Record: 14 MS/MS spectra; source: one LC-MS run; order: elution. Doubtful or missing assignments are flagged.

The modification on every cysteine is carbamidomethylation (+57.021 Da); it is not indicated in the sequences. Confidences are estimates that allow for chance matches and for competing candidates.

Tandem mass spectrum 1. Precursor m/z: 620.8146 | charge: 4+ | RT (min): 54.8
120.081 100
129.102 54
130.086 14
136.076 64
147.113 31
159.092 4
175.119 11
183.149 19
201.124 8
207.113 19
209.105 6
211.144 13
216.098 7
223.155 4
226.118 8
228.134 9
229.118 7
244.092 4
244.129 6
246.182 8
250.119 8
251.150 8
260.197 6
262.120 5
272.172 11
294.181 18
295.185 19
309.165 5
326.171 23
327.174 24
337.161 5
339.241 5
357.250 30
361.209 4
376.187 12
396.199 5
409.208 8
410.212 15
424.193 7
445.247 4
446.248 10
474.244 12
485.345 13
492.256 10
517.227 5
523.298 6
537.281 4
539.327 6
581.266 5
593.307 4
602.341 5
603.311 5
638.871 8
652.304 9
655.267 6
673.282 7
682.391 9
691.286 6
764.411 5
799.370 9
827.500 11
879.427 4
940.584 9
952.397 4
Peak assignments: Imm-F = 120.081, y1-H2O = 129.102, y1-NH3 = 130.086, Imm-Y = 136.076, y1 = 147.113, internal PL-CO = 183.149, internal LD-CO = 201.124, internal AH = 209.105, internal PL = 211.144, internal SGA = 216.098, internal HL-CO = 223.155, internal LN = 228.134, internal LD = 229.118, internal DK = 244.129, internal HL = 251.150, y2 = 260.197, internal FN = 262.120, internal GAAH = 337.161, y3-H2O = 339.241, y3 = 357.250, y4 = 485.345, b5 = 517.227, y9++ = 539.327, y12++ = 638.871, b7-H2O = 673.282, y13++ = 682.391, b7 = 691.286, y7 = 827.500, y8 = 940.584, b9 = 952.397
Top candidate: DDKGTSSFNYSGAAHLNLDKPLK via the M+2 peak
Assignment confidence: secure
Chemical formula: C108H168N30O37
Bond coverage: 12 of 22
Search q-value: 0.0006
From protein: TldD/PmbA family protein (TDE_1292, Q73N63)
Organism: Treponema denticola

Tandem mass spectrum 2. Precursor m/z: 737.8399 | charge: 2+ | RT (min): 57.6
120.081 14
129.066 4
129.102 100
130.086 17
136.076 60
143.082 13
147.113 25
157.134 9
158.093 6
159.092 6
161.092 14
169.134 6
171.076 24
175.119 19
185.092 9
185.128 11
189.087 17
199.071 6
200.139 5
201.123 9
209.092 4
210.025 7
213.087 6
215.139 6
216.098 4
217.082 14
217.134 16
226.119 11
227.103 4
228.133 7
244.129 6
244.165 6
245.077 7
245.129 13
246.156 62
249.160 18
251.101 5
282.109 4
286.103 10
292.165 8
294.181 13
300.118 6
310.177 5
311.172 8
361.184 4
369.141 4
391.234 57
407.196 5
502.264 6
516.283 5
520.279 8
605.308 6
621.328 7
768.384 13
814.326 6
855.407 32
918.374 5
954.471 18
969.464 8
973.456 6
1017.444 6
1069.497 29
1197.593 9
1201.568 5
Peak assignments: Imm-F = 120.081, y1-H2O = 129.102, y1-NH3 = 130.086, y1 = 147.113, a2 = 161.092, b2-H2O = 171.076, b2 = 189.087, b3-H2O = 286.103, y2 = 294.181, y3 = 391.234, y4-H2O = 516.283, y5 = 621.328, y8 = 969.464
Top candidate: STDTTNSFSE[Methyl]PFK
Assignment confidence: favoured

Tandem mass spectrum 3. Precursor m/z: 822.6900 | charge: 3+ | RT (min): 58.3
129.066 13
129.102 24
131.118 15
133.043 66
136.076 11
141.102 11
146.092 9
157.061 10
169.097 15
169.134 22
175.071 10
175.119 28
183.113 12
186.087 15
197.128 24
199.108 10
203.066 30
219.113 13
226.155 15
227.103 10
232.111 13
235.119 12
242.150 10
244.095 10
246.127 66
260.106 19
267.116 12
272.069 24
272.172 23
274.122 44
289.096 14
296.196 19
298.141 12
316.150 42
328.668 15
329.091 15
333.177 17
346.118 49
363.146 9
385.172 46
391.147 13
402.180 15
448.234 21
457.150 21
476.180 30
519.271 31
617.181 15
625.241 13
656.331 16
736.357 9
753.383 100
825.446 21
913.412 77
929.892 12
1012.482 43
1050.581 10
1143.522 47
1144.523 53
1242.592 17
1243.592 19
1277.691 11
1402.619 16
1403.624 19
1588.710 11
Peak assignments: Imm-C(cam) = 133.043, a2 = 175.071, y1 = 175.119, b2 = 203.066, b3-H2O = 298.141, b3 = 316.150, y5++ = 328.668, internal QCG = 346.118, internal CVM = 391.147, internal CIQ = 402.180, y3 = 448.234, b4 = 476.180, y4 = 519.271, y5 = 656.331, y6-NH3 = 736.357, y6 = 753.383, y7 = 913.412, y15-NH3++ = 929.892, y8 = 1012.482, y9 = 1143.522, y9 iso1 = 1144.523, y10 = 1242.592, y10 iso1 = 1243.592, y11 = 1402.619, y11 iso1 = 1403.624
Top candidate: SDICIQCGQCVMVCPHACIR via the M+2 peak
Assignment confidence: secure
Chemical formula: C97H162N32O31S6
Bond coverage: 13 of 19
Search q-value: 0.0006
From protein: Pyruvate ferredoxin/flavodoxin oxidoreductase family protein (TDE_0665, Q73PY0)
Organism: Treponema denticola

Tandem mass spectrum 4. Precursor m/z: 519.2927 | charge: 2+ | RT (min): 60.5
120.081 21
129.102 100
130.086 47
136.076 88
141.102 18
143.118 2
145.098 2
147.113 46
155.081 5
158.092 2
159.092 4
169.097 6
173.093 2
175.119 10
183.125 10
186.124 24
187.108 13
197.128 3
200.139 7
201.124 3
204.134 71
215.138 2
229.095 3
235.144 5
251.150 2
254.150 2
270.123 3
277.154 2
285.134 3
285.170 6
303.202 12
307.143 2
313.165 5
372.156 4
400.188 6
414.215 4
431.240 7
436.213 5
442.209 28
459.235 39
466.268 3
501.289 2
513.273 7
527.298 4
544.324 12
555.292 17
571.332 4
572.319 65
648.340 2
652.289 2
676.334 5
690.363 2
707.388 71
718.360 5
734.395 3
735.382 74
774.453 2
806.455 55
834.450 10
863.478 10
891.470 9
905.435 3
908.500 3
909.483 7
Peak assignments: Imm-F = 120.081, y1-H2O = 129.102, y1-NH3 = 130.086, Imm-Y = 136.076, y1 = 147.113, b1 = 183.125, y2-H2O = 186.124, y2-NH3 = 187.108, y2 = 204.134, internal LY = 277.154, y3 = 303.202, b2-NH3 = 313.165, a3 = 431.240, b3-NH3 = 442.209, b3 = 459.235, y4 = 466.268, a4 = 544.324, b4-NH3 = 555.292, b4 = 572.319, a5 = 707.388, b5-NH3 = 718.360, b5 = 735.382, a6 = 806.455, b6 = 834.450, a7 = 863.478, b7 = 891.470
Top candidate: [Delta:H(2)C(2)]-RFELYVGK
Assignment confidence: probable
Precursor error: +0.3 ppm
Bond coverage: 6 of 7
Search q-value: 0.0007
From protein: Flagellar filament outer layer protein FlaA, putative (TDE_1409, Q73MU8)
Organism: Treponema denticola

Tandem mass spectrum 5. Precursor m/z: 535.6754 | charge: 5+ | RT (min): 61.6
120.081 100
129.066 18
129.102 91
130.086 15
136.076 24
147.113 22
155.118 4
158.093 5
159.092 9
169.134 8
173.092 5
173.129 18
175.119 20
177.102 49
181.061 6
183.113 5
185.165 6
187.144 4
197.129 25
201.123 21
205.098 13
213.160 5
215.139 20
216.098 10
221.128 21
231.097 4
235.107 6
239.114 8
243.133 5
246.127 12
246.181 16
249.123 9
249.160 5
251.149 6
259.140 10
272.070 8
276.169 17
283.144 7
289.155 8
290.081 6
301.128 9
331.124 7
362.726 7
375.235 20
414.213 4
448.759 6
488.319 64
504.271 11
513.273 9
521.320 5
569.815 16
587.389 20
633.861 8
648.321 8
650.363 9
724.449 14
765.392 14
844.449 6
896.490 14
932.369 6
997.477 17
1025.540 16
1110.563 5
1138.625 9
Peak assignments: Imm-F = 120.081, Imm-Y = 136.076, y1-NH3 = 158.093, a2 = 173.129, y1 = 175.119, b2-H2O = 183.113, internal VL-CO = 185.165, b2 = 201.123, internal VL = 213.160, internal IE-CO = 215.139, internal SQ = 216.098, internal TE = 231.097, internal HT = 239.114, internal IE = 243.133, y2-NH3 = 259.140, y2 = 276.169, internal YH = 301.128, internal SQD = 331.124, y6++ = 362.726, y3 = 375.235, y4 = 488.319, y9-H2O++ = 504.271, y9++ = 513.273, y10++ = 569.815, y5 = 587.389, y11++ = 633.861, y6 = 724.449, y8 = 896.490, y9 = 1025.540, y10 = 1138.625
Top candidate: LSQDYHTEAVDFKIEGDHVLVTR via the M+2 peak
Assignment confidence: secure
Chemical formula: C118H182N32O39
Bond coverage: 11 of 22
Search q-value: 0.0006
From protein: Large ribosomal subunit protein uL6 (rplF, Q73PL7)
Organism: Treponema denticola

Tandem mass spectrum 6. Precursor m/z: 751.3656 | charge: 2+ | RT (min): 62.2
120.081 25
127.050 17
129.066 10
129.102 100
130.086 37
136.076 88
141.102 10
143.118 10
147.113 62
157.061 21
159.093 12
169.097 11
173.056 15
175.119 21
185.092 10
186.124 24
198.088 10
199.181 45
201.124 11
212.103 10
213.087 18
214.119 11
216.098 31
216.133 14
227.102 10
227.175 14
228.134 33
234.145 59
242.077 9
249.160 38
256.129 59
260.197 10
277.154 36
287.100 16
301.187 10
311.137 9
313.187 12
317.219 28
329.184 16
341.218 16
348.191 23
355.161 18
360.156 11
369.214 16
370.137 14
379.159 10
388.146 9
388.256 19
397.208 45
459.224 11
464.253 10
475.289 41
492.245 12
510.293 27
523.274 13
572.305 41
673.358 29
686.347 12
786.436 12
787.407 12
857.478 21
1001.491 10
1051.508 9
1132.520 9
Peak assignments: y1-H2O = 129.102, y1-NH3 = 130.086, Imm-Y = 136.076, y1 = 147.113, b2 = 173.056, y2-H2O = 216.133, y2 = 234.145, b3 = 287.100, internal QAL = 313.187, internal ALY = 348.191, b4-H2O = 370.137, b4 = 388.146, y3 = 397.208, y4 = 510.293, y5 = 673.358, y6 = 786.436, y7 = 857.478
Top candidate: N[Deamidated]GNTEQALYLYSK
Assignment confidence: probable
Chemical formula: C66H100N16O24
Precursor error: +4.7 ppm
Bond coverage: 10 of 12
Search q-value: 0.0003
From protein: TPR domain protein (TDE_1264, Q73N91)
Organism: Treponema denticola

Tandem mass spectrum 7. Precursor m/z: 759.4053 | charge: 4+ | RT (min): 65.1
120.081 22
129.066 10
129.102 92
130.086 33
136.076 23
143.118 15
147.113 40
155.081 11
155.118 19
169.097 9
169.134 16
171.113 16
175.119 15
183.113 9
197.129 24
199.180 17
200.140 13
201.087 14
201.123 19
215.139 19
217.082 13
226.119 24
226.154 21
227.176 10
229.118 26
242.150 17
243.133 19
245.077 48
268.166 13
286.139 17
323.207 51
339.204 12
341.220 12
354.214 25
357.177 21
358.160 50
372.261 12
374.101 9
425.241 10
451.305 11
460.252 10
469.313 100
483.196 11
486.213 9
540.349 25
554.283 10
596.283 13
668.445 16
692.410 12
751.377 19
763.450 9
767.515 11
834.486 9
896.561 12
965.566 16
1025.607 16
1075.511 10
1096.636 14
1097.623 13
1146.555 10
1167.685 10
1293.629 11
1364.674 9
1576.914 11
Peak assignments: b2 = 129.066, y1-H2O = 129.102, y1-NH3 = 130.086, y1 = 147.113, internal PGA = 226.119, b3 = 242.150, internal PVA = 268.166, internal GLD = 286.139, internal PPK = 323.207, internal PVAA = 339.204, internal PGAK = 354.214, b4 = 357.177, internal LDE = 358.160, y3 = 372.261, y4-H2O = 451.305, y4 = 469.313, b5 = 486.213, y5 = 540.349, y6 = 668.445, y7 = 767.515, y8 = 896.561, y20++ = 965.566, y9 = 1025.607, y10 = 1096.636, y11 = 1167.685, y16 = 1576.914
Top candidate: AGLDELLEDM[Oxidation]PGAKPVAAAAAEEVKAPPKK via the M+2 peak
Assignment confidence: secure
Chemical formula: C133H222N34O44S
Bond coverage: 16 of 29
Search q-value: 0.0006
From protein: Glycine reductase complex protein GrdD (grdD, Q73R52)
Organism: Treponema denticola

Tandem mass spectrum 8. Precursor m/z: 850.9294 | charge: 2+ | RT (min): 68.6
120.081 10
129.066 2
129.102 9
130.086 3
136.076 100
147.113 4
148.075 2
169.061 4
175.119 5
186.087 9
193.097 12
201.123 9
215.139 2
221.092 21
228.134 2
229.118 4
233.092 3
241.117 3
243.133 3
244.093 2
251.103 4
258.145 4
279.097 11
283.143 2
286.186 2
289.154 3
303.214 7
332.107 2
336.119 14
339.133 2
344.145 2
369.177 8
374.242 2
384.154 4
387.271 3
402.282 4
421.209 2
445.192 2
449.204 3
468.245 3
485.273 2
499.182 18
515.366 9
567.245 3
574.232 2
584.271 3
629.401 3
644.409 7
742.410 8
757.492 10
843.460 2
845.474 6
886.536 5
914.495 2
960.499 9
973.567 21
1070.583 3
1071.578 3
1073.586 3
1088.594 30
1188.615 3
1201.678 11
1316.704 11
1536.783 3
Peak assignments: y1-H2O = 129.102, y1-NH3 = 130.086, Imm-Y = 136.076, y1 = 147.113, a2 = 193.097, internal DI-CO = 201.123, internal EL-CO = 215.139, b2 = 221.092, internal DI = 229.118, internal EL = 243.133, internal YD-CO = 251.103, internal YD = 279.097, y2-NH3 = 286.186, y2 = 303.214, internal DSE = 332.107, internal GYD = 336.119, internal DID = 344.145, b3 = 384.154, y3 = 402.282, internal IDSE = 445.192, internal GYDI = 449.204, b4 = 499.182, y4 = 515.366, y5 = 644.409, y6 = 757.492, y7 = 886.536, y8 = 973.567, y9-H2O = 1070.583, y9-H2O iso1 = 1071.578, y9 = 1088.594, y10 = 1201.678, y11 = 1316.704, y13 = 1536.783
Top candidate: YGYDIDSELELVRK via the M+1 peak
Assignment confidence: secure
Chemical formula: C76H118N18O26
Bond coverage: 13 of 13
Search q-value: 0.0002
From protein: Formate--tetrahydrofolate ligase (fhs, Q73RR6)
Organism: Treponema denticola

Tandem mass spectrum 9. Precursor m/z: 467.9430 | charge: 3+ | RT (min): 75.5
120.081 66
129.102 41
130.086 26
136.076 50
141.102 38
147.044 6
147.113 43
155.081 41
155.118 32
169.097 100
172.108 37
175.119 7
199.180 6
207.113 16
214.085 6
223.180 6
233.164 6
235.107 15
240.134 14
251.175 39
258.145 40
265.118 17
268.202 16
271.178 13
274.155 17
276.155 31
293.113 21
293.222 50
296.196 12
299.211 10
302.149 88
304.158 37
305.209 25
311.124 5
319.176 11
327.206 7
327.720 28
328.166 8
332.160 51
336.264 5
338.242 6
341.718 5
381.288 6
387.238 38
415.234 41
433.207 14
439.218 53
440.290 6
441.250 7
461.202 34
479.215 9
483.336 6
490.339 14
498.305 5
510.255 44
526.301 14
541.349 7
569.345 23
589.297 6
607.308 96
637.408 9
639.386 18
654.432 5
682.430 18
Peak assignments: Imm-F = 120.081, y1-H2O = 129.102, y1-NH3 = 130.086, Imm-Y = 136.076, y1 = 147.113, b2-NH3 = 251.175, y2-H2O = 258.145, b2 = 268.202, y2 = 276.155, internal PGF = 302.149, y5++ = 304.158, internal PAY = 332.160, b6++ = 341.718, internal PGFL = 415.234, y3 = 439.218, internal PAYE = 461.202, y4 = 510.255, a5 = 541.349, b5 = 569.345, y5-H2O = 589.297, y5 = 607.308, a6 = 654.432, b6 = 682.430
Top candidate: [Delta:H(2)C(2)]-IKPGFLIPAYEK
Assignment confidence: favoured

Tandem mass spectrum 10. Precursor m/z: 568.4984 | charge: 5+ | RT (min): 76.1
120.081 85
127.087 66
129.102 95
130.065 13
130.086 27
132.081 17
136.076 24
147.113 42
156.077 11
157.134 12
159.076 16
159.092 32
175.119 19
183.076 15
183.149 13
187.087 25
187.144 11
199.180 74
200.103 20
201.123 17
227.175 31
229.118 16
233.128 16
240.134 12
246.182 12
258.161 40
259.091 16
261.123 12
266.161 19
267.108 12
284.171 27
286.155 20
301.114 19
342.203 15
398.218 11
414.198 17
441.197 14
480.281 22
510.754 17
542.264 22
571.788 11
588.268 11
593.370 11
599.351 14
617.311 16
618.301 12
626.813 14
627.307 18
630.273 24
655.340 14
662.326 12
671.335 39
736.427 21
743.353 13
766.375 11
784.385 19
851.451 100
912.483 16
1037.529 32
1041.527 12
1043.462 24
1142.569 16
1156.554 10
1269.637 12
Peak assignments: y1-H2O = 129.102, y1-NH3 = 130.086, y1 = 147.113, a2 = 199.180, b2 = 227.175, y2-H2O = 266.161, y2 = 284.171, internal DAN = 301.114, b3 = 342.203, internal LDAN = 414.198, y9++ = 571.788, b11-NH3++ = 626.813, y10-NH3++ = 627.307, y5 = 655.340, y11-H2O++ = 662.326, y11++ = 671.335, y6-H2O = 766.375, y6 = 784.385, y7 = 912.483, y8 = 1041.527, y9 = 1142.569, b11 = 1269.637
Top candidate: ILDANIKQEEDLIAQTEKELEEHK via the M+2 peak
Assignment confidence: secure
Chemical formula: C122H202N32O45
Bond coverage: 11 of 23
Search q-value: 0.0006
From protein: C4-type zinc ribbon domain-containing protein (TDE_1347, Q73N09)
Organism: Treponema denticola

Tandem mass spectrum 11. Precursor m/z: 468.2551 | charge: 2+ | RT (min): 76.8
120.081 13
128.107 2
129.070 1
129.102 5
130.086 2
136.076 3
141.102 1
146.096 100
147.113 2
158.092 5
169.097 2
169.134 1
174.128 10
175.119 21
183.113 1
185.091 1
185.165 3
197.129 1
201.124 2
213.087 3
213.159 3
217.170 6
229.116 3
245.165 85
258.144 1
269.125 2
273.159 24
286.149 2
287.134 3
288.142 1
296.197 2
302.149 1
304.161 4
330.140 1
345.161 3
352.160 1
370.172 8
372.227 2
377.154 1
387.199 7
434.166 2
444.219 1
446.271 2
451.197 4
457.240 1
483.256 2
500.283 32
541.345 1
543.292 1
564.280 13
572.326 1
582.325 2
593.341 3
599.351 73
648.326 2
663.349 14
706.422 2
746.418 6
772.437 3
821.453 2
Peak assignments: Imm-F = 120.081, y1-NH3 = 158.092, y1 = 175.119, a2 = 245.165, b2 = 273.159, y2-H2O = 286.149, y2-NH3 = 287.134, y2 = 304.161, b3 = 372.227, y3-CH4SO = 387.199, y3-NH3 = 434.166, y3 = 451.197, y4-CH4SO = 500.283, y4 = 564.280, y5-CH4SO = 599.351, y5 = 663.349, y6-CH4SO = 746.418
Top candidate: [Delta:H(2)C(2)]-VFVIM[Oxidation]ER
Assignment confidence: probable
Precursor error: +1.1 ppm
Bond coverage: 5 of 6
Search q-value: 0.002
From protein: Protease complex-associated polypeptide (prcA, F7ITJ4)
Organism: Treponema denticola

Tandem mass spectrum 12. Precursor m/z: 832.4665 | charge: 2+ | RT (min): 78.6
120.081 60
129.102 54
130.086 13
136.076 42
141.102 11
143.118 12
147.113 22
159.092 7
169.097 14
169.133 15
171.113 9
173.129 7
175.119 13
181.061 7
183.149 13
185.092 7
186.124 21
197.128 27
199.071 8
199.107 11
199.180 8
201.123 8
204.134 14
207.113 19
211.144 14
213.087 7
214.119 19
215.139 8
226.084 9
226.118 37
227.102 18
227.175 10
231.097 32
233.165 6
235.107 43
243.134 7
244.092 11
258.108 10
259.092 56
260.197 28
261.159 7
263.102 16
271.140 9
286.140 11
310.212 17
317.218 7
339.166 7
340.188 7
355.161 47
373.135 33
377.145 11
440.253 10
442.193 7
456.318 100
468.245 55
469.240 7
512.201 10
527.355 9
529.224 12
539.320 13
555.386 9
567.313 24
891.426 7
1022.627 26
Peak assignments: -
Top candidate: none found

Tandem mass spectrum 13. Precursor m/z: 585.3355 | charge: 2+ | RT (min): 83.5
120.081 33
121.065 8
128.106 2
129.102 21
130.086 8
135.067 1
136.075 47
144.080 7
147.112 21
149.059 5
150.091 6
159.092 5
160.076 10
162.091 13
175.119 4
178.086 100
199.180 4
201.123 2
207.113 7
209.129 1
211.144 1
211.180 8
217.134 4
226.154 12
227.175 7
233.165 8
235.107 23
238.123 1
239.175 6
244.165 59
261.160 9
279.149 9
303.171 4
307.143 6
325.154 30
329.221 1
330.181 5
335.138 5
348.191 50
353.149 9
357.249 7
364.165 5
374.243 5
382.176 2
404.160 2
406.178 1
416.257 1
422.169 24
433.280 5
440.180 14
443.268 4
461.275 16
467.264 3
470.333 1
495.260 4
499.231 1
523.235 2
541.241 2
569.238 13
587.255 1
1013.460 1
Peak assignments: Imm-F = 120.081, y1-H2O = 129.102, y1-NH3 = 130.086, Imm-Y = 136.075, y1 = 147.112, a1 = 178.086, internal II-CO = 199.180, internal FS-CO = 207.113, internal IP = 211.144, y2-H2O = 226.154, internal II = 227.175, internal FI-CO = 233.165, internal FS = 235.107, y2 = 244.165, internal FI = 261.160, a2 = 325.154, internal SFI-H2O = 330.181, b2-H2O = 335.138, internal SFI = 348.191, b2 = 353.149, y3 = 357.249, internal FSF-H2O = 364.165, internal FII = 374.243, internal FSF = 382.176, b3-H2O = 422.169, b3 = 440.180, internal SFII = 461.275, y4 = 470.333, internal FSFI = 495.260, b4-H2O = 569.238
Top candidate: [Acetyl]-YFSFIIIPK
Assignment confidence: probable
Chemical formula: C61H88N10O13
Precursor error: +2.7 ppm
Bond coverage: 6 of 8
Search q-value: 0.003
From protein: Membrane protein insertase YidC (yidC, Q73JM1)
Organism: Treponema denticola

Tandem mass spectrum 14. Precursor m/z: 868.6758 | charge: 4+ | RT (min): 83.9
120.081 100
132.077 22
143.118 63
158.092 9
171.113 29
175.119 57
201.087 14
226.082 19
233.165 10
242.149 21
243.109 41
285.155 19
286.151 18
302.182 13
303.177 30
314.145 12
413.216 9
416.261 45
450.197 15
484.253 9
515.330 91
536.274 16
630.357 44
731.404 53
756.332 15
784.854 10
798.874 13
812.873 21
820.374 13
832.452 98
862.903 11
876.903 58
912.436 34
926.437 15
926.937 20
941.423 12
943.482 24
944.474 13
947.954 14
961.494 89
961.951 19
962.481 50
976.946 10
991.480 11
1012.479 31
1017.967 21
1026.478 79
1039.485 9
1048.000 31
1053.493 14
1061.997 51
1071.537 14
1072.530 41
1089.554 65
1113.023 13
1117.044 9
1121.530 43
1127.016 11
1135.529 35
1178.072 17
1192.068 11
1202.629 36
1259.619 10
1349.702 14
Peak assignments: Imm-F = 120.081, a2 = 143.118, y1-NH3 = 158.092, b2 = 171.113, y1 = 175.119, internal IQ = 242.149, internal NQ = 243.109, b3 = 285.155, y2-NH3 = 286.151, y2 = 303.177, internal NQA = 314.145, b4 = 413.216, y3 = 416.261, b5 = 484.253, y4 = 515.330, y9-H2O++ = 536.274, y5 = 630.357, y6 = 731.404, y7 = 832.452, y8-H2O = 943.482, y8-NH3 = 944.474, y8 = 961.494, y17-NH3++ = 991.480, y9-H2O = 1071.537, y9-NH3 = 1072.530, y9 = 1089.554, y19++ = 1117.044, y10 = 1202.629, y11 = 1349.702
Top candidate: GLNQASANAQNGISFIQVAEAFLQETTDVIQR with a calcium ion in place of two protons (+37.947 Da) (unlocalised)
Assignment confidence: probable
From protein: Flagellin (TDE_1004, Q73NZ6)
Organism: Treponema denticola

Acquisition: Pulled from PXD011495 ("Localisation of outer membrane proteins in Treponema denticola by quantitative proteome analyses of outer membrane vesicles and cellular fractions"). Source organism: Treponema denticola ATCC 35405. Protease used: trypsin. The mass spectrometer was Q Exactive.